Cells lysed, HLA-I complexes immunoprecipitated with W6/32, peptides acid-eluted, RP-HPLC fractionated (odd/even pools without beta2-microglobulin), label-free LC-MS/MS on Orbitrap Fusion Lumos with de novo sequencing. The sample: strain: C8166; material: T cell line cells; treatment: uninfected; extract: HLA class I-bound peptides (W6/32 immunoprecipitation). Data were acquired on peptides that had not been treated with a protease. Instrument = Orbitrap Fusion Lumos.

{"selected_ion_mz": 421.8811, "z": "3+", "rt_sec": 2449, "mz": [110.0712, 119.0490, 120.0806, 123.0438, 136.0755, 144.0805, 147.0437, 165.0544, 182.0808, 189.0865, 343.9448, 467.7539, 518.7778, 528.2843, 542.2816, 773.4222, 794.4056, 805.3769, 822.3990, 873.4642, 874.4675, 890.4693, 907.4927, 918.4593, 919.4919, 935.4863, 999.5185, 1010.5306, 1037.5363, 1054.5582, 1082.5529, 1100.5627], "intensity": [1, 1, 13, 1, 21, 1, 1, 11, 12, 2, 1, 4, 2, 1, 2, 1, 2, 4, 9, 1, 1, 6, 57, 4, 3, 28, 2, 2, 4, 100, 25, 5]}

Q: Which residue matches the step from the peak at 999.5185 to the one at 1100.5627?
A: Gap 101.0442: threonine (T), residue mass 101.0477.

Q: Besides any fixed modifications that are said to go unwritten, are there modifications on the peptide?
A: None to report.

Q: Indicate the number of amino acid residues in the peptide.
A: A total of 10 residues.

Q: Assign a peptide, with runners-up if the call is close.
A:
1. YTMRRGGLFY 99%

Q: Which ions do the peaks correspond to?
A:
imm. F 120.08
imm. Y 136.08
y1 182.08
a7 794.41
b7-NH3 805.38
b7 822.40
a8 907.49
b8-NH3 918.46
b8 935.49
y8 999.52
a9 1054.56
b9 1082.55
y9 1100.56

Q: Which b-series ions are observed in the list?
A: b7, b8 and b9.

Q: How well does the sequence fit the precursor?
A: Calc. m/z 421.8816, error -1.2 ppm.

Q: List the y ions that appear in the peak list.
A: y1, y8 and y9.